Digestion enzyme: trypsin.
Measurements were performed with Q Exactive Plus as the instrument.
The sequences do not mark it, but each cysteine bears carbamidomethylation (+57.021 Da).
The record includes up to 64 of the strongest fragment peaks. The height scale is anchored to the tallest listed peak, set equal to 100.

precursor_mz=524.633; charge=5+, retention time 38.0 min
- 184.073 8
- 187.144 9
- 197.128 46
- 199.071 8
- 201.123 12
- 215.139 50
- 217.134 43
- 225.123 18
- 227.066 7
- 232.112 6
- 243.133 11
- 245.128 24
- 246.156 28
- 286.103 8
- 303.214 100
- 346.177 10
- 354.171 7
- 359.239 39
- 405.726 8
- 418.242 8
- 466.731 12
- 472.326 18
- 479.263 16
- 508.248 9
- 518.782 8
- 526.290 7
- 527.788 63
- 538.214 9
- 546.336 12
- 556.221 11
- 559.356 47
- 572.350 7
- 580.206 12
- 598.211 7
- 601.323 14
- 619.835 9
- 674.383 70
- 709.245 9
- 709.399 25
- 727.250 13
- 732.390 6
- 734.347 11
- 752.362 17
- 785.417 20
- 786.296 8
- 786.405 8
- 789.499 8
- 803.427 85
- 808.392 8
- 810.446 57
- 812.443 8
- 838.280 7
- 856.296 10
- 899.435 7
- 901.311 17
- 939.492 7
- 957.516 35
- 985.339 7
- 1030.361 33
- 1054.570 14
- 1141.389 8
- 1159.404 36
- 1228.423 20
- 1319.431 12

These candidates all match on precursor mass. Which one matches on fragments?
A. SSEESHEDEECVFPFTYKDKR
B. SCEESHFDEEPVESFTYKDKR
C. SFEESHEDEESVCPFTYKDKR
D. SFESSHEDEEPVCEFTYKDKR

A, i.e. SSEESHEDEECVFPFTYKDKR. Matched b and y ions: 17 for A, 8 for B, 10 for C and 9 for D.

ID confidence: confident, 99%
Fragment matches: [(303.214, "y2"), (418.242, "y3"), (546.336, "y4"), (709.399, "y5"), (810.446, "y6"), (405.726, "y6^2"), (957.516, "y7"), (479.263, "y7^2"), (1054.570, "y8"), (527.788, "y8^2"), (601.323, "y9^2"), (786.296, "b7"), (901.311, "b8"), (1030.361, "b9"), (1159.404, "b10"), (580.206, "b10^2"), (1319.431, "b11"), (518.782, "y8-H2O^2"), (286.103, "b3-H2O"), (1141.389, "b10-H2O"), (346.177, "internal PFT"), (752.362, "internal PFTYKD")]